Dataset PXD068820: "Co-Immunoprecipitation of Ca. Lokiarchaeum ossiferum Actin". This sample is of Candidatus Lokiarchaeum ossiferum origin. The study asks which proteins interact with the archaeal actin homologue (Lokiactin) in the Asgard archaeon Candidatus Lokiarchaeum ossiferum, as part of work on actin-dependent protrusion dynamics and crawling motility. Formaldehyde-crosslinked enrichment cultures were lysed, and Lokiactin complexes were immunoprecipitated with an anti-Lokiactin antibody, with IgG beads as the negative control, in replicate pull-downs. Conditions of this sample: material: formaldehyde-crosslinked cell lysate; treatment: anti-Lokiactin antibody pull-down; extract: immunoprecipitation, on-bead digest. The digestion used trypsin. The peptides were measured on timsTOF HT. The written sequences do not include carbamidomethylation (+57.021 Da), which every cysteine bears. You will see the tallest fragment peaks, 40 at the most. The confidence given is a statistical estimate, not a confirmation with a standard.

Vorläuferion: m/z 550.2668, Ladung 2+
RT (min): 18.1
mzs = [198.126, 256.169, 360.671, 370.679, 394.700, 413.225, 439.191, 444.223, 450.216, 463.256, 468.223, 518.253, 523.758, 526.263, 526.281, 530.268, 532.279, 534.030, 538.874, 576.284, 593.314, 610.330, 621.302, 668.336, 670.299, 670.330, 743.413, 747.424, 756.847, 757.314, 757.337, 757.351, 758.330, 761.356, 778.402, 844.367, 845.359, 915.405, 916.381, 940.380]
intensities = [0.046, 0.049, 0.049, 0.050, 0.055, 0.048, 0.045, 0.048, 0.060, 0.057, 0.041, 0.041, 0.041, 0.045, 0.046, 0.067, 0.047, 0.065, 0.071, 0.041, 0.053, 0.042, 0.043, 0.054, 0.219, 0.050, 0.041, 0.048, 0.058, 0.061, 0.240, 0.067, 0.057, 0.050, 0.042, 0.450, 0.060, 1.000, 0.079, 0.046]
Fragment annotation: 450.216 y4 | 670.299 y6 | 757.337 y7 | 844.367 y8 | 915.405 y9 | 256.169 b3
Proposed sequence: AIASSGYSTDK
P(correct): 99%
Mods: none
Formula: C46H74N12O19
Calculated mass: 1098.5193 Da
Precursor error: -0.2 ppm
Matched intensity: 54%
Bonds covered: 5 of 10